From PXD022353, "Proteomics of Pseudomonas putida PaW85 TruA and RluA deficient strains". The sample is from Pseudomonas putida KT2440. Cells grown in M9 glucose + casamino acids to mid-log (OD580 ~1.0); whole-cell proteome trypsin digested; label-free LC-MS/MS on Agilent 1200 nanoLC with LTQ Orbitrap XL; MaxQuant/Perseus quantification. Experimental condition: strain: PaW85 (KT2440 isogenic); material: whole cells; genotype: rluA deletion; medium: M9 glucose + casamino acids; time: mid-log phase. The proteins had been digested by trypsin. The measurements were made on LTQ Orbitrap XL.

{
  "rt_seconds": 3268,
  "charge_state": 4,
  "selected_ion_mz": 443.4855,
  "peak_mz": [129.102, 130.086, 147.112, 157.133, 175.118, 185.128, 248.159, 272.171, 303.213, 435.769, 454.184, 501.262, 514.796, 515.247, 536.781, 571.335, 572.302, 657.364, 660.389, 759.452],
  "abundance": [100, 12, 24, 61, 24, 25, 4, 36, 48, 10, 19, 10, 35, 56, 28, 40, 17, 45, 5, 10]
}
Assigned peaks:
- y1, 175.118
- y2, 272.171
- b9^2+, 501.262
- b10^2+, 536.781
- b11^2+, 572.302
- b13^2+, 657.364
Candidate peptides:
- HKTPAHITDAALGGEPR	high
Modifications: none
Calculated monoisotopic mass: 1769.9173 Da
Share of listed intensity explained: 26%
Bonds covered: 6 of 16
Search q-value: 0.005
Organism: Pseudomonas putida
Order taken from the database: H1-D9, L12-G13, G14-E15